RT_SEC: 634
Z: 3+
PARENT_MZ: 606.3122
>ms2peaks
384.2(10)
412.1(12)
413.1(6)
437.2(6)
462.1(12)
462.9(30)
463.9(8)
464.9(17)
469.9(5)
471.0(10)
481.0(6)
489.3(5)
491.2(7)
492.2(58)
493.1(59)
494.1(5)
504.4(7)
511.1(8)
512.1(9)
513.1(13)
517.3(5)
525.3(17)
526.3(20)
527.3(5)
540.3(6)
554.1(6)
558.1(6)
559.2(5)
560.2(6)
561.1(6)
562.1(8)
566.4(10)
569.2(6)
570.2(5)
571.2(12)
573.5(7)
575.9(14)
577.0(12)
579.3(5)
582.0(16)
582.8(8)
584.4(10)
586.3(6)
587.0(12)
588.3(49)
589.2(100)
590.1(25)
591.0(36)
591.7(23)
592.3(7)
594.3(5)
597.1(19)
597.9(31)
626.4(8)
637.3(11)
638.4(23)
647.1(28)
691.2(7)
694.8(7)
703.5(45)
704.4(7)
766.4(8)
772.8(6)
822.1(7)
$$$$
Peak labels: b5 (412.1), y3 (437.2), b9++ (462.1), y8++ (512.1), b6 (525.3), b10++ (526.3), y4 (566.4), b11++ (591.0), y5 (637.3), b7 (638.4), y10++ (647.1), y11++ (703.5), y6 (766.4)
Putative IDs:
1. [-17.0265]-QGSGVILRQEEAEYVR: high, 99%
Formula: C78H125N23O27 | Error: +1.8 ppm | Intensity explained: 25% | Protein match: Adapter molecule crk (Crk, Q64010) | Protein's organism: Mus musculus | Order not shown by the fragments: Q1-V5, Y14-R16

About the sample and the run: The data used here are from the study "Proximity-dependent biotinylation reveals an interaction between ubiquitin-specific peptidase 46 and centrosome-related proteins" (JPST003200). The specimen is from Mus musculus. Sample details: strain: Neuro2a; material: cells; treatment: biotin; extract: streptavidin pull-down, SDS-PAGE gel slice, in-gel trypsin digest; method: nanoLC C18, LTQ-Orbitrap Velos Pro, data-dependent CID. The proteins were cleaved with trypsin. Low-resolution MS/MS; allow 0.5 m/z on fragment masses.